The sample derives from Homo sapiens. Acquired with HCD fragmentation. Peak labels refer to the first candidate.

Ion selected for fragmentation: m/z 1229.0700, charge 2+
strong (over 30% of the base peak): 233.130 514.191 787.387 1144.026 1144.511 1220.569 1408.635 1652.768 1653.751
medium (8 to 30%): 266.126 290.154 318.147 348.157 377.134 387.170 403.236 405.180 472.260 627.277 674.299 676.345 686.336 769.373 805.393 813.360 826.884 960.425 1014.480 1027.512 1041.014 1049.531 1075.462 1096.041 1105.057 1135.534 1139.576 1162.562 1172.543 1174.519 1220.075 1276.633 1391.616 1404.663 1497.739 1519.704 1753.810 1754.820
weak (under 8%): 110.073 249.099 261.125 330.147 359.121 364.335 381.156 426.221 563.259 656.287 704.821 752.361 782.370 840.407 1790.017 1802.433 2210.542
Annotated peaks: 377.134 (y3+ +QDD), 514.191 (y4+ +H), 627.277 (y5+ +L), 813.360 (y6+ +W), 960.425 (y7+ +F), 1075.462 (y8+ +D), 1174.519 (y9+ +V), 656.287 (y10++ +H), 1408.635 (y11+ +P), 704.821 (y11++), 1652.768 (y13+ +PF), 826.884 (y13++), 1753.810 (y14+ +T), 1144.026 (y18++), 1172.543 (y19++ +G), 805.393 (b7+), 1049.531 (b9+ +PF), 1497.739 (b13+), 1041.014 (b17++), 1105.057 (b18++ +Q), 1162.562 (b19++ +D), 359.121 (y3-H2O+), 1391.616 (y11-NH3+), 686.336 (b6-H2O+), 787.387 (b7-H2O+), 1096.041 (b18-H2O++), 1220.075 (parent-H2O++), 1220.569 (parent-NH3++), 233.130 (int PY-CO), 261.125 (int PY), 266.126 (int HQ), 318.147 (int GPY), 330.147 (int PYS-H2O), 348.157 (int PYS), 381.156 (int HQD), 405.180 (int GPYS), 782.370 (int PHVDFW), 110.073 (imm. H), 1754.820 (y14+ 13C)
Call: IGPYSWTPFPHVDFWLHQDD
Estimated confidence: near certain
Mods: none; Elemental formula: C119H153N27O31; Mass error: +1.2 ppm; Explained intensity: 72%; Bond coverage: 15 of 19; Protein match: Protein N-terminal asparagine amidohydrolase (NTAN1, Q96AB6); Protein positions: 227-246; Residues the ladder does not order: P3-W6, P8-F9